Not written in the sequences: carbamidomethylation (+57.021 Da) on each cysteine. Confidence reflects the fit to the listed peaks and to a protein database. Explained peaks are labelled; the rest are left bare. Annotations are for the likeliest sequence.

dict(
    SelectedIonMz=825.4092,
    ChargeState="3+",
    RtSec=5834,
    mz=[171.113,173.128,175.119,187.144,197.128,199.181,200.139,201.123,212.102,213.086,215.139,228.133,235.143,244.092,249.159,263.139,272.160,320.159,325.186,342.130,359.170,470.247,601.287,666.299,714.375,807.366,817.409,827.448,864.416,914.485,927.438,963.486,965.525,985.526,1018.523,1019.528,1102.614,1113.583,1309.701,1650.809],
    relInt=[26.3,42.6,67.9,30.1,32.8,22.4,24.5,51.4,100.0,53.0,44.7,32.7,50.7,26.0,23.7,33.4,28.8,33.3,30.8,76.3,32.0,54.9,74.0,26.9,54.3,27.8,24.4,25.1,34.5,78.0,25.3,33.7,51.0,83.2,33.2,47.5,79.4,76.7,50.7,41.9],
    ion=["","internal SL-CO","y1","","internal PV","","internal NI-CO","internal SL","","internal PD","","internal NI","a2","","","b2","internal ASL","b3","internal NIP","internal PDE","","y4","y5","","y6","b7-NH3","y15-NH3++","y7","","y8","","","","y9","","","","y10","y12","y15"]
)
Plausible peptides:
1. VYGYNNIPDEPVQASLIMGTHR (very high, 99%)
Mods: none; Formula: C109H168N30O34S; Calculated mass: 2473.2060 Da; Share of listed intensity explained: 64%; Bonds covered: 12 of 21; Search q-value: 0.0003; Observed mass: 2473.206 Da; Stretches of unproven order: V1-Y2, Y4-I7, P8-E10, P11-V12, G19-H21

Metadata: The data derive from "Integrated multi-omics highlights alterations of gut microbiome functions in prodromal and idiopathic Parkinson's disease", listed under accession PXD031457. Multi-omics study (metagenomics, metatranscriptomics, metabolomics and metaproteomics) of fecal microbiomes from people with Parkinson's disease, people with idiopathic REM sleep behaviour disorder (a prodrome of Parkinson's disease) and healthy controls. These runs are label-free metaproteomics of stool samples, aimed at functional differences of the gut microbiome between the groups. Digested with trypsin. The instrument was Q Exactive HF.